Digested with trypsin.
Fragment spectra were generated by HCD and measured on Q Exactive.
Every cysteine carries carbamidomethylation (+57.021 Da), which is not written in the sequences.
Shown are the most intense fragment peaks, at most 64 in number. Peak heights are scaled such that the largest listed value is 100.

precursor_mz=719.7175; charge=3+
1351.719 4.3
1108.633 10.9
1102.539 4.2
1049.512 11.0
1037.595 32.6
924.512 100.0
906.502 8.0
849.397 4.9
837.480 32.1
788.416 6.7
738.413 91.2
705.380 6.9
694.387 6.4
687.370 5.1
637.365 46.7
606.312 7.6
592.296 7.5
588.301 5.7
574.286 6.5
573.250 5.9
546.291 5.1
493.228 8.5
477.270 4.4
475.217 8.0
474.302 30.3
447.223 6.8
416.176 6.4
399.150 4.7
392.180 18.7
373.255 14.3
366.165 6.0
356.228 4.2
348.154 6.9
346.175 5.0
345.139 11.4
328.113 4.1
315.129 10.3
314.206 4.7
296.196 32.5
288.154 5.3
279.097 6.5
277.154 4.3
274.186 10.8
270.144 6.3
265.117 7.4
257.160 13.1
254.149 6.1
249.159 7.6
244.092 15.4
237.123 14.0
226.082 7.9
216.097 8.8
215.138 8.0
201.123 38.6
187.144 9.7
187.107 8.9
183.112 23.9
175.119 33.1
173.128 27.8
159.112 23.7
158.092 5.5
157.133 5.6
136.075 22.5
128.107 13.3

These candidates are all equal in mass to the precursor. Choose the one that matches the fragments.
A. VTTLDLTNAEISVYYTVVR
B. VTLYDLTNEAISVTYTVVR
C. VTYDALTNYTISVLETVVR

Best fit: B

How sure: secure, 99%
Ion assignments: 924.512 [y8] | 738.413 [y6] | 637.365 [y5] | 201.123 [b2] | 175.119 [y1] | 1037.595 [y9] | 296.196 [b3-H2O] | 837.480 [y7] | 474.302 [y4] | 173.128 [a2] | 183.112 [b2-H2O] | 159.112 [internal SV-CO] | 136.075 [imm(Y)] | 392.180 [internal LYD] | 244.092 [internal NE] | 373.255 [y3] | 237.123 [internal TY-CO] | 257.160 [y2-NH3] | 345.139 [internal TNE] | 1049.512 [b9] | 1108.633 [y10] | 274.186 [y2] | 315.129 [internal NEA] | 187.144 [internal TL-CO] | 187.107 [internal SV] | 216.097 [internal TN] | 493.228 [internal TLYD] | 215.138 [internal TL] | 906.502 [y8-H2O] | 226.082 [internal NE-H2O] | 249.159 [internal LY-CO] | 592.296 [b5] | 265.117 [internal TY] | 348.154 [internal TYT-H2O] | 705.380 [b6] | 788.416 [b7-H2O] | 574.286 [b5-H2O] | 279.097 [internal YD] | 416.176 [internal TNEA] | 270.144 [internal SVT-H2O] | 366.165 [internal TYT] | 158.092 [y1-NH3] | 288.154 [internal SVT] | 687.370 [b6-H2O] | 314.206 [b3] | 477.270 [b4] | 277.154 [internal LY] | 1351.719 [y12] | 356.228 [y3-NH3] | 1102.539 [b10-H2O]